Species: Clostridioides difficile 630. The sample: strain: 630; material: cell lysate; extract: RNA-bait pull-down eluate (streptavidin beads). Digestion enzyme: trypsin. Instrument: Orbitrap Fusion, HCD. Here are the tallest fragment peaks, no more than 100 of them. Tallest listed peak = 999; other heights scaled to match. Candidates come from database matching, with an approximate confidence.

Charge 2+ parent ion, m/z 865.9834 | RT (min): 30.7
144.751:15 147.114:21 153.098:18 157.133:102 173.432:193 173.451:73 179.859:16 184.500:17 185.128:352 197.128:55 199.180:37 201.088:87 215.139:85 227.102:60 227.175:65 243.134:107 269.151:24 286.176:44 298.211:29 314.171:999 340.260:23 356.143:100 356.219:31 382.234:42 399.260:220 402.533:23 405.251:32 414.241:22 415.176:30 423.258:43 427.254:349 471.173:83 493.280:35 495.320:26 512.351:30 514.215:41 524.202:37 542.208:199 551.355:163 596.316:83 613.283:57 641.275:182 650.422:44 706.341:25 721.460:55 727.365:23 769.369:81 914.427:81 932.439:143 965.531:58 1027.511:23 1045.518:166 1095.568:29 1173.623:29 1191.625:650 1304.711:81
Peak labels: 147.114 -> y1, 423.258 -> y3, 551.355 -> y4, 650.422 -> y5, 721.460 -> y6, 965.531 -> y8, 1191.625 -> y10, 596.316 -> y10^2, 1304.711 -> y11, 185.128 -> b2, 314.171 -> b3, 427.254 -> b4, 405.251 -> y3-H2O, 1173.623 -> y10-H2O, 157.133 -> a2, 286.176 -> a3, 399.260 -> a4, 199.180 -> II-CO internal, 201.088 -> AE internal, 215.139 -> EI-CO internal, 227.102 -> PE internal, 227.175 -> II internal, 243.134 -> EI internal, 356.143 -> PEE internal, 356.219 -> EII internal, 471.173 -> PEED internal, 542.208 -> PEEDA internal, 641.275 -> PEEDAV internal
Leading candidate: LAEIIPEEDAVKYLK
Conf.: 99%
Other candidates: none in contention
Elemental formula: C80H131N17O25
Calculated mass: 1729.9502 Da
Mass error: +1.2 ppm
Bond coverage: 10 of 14
Protein: Pyruvate:ferredoxin oxidoreductase (pfo, Q183B6)
Protein positions: 568-582
Residues the ladder does not order: L1-A2, P6-E7, E8-D9, Y13-L14